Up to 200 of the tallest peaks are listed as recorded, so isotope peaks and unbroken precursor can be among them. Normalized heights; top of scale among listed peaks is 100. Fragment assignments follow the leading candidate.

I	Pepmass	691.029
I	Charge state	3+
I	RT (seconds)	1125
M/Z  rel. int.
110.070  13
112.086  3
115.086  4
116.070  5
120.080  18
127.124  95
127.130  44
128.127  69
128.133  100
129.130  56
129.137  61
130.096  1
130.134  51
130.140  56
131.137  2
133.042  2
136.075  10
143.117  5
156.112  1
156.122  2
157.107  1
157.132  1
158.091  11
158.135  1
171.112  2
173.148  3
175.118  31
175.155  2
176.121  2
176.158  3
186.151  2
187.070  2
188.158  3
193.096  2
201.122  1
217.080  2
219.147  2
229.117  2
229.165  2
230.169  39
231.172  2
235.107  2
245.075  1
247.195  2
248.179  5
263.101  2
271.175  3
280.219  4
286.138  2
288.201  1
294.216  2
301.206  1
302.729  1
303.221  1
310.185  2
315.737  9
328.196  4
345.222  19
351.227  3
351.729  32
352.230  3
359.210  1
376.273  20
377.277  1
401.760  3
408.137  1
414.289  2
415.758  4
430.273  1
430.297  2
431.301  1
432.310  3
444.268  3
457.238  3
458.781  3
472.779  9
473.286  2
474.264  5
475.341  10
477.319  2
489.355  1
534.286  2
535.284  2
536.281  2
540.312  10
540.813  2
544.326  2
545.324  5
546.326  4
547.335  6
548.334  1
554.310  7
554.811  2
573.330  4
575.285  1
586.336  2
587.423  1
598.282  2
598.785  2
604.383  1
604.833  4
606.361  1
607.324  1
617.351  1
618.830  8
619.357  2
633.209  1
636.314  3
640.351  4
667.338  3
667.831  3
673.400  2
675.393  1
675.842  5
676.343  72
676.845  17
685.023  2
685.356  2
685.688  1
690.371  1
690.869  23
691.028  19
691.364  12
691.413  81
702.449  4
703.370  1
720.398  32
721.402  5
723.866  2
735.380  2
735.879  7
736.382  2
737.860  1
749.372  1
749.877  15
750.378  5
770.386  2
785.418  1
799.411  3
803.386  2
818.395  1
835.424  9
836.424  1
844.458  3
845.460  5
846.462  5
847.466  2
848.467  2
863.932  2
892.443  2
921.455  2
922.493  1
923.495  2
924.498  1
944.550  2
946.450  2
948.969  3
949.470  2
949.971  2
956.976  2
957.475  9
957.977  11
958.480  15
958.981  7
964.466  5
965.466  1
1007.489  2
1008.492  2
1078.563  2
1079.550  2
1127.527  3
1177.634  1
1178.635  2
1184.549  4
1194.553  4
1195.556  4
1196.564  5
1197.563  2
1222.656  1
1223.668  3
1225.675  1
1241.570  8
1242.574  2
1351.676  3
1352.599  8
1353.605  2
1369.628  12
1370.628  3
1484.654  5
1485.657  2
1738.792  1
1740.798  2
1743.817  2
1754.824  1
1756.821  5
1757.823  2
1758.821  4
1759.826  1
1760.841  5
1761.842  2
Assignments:
175.118 → y1
288.201 → y2
345.222 → y3
474.264 → y4
573.330 → y5
720.398 → y6
835.424 → y7
964.466 → y8
1127.527 → y9
1184.549 → y10
1241.570 → y11
1369.628 → y12
1484.654 → y13
587.423 → b1
294.216 → b1(2+)
702.449 → b2
351.729 → b2(2+)
415.758 → b3(2+)
444.268 → b4(2+)
944.550 → b5
472.779 → b5(2+)
554.310 → b6(2+)
618.830 → b7(2+)
1351.676 → b8
676.343 → b8(2+)
749.877 → b9(2+)
799.411 → b10(2+)
863.932 → b11(2+)
892.443 → b12(2+)
157.107 → y1-H2O
158.091 → y1-NH3
271.175 → y2-NH3
328.196 → y3-NH3
457.238 → y4-NH3
703.370 → y6-NH3
818.395 → y7-NH3
946.450 → y8-H2O
1352.599 → y12-NH3
667.338 → b8-H2O(2+)
667.831 → b8-NH3(2+)
685.023 → parent-H2O(3+)
691.028 → parent(3+)
143.117 → internal GL-CO
171.112 → internal GL
187.070 → internal EG
201.122 → internal VE-CO
217.080 → internal ED-CO
229.117 → internal VE
235.107 → internal DF-CO
245.075 → internal ED
263.101 → internal DF
286.138 → internal VEG
408.137 → internal YED
112.086 → imm. R-NH3
120.080 → imm. F
136.075 → imm. Y
230.169 → intact tag
127.124 → reporter ion
127.130 → reporter ion
128.127 → reporter ion
128.133 → reporter ion
129.130 → reporter ion
129.137 → reporter ion
130.134 → reporter ion
130.140 → reporter ion
131.137 → reporter ion
176.121 → y1 isotope
231.172 → intact tag isotope
352.230 → b2(2+) isotope
554.811 → b6(2+) isotope
676.845 → b8(2+) isotope
685.356 → parent-H2O(3+) isotope
685.688 → parent-H2O(3+) 2nd isotope
691.364 → parent(3+) isotope
721.402 → y6 isotope
750.378 → b9(2+) isotope
836.424 → y7 isotope
965.466 → y8 isotope
1242.574 → y11 isotope
1353.605 → y12-NH3 isotope
1370.628 → y12 isotope
1485.657 → y13 isotope
Top hit: (+229.16)-K(+229.16)DQGGYEDFVEGLR
Assignment confidence: secure
Modifications: a TMT 6/10/11-plex tag on the N-terminus and a TMT 6/10/11-plex tag on K1 | Calculated mass: 2070.0788 Da | Share of listed intensity explained: 70% | Precursor neutral mass: 2070.065 Da | Residues the ladder does not order: none

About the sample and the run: For digestion, trypsin was used. Spectra were acquired by HCD fragmentation.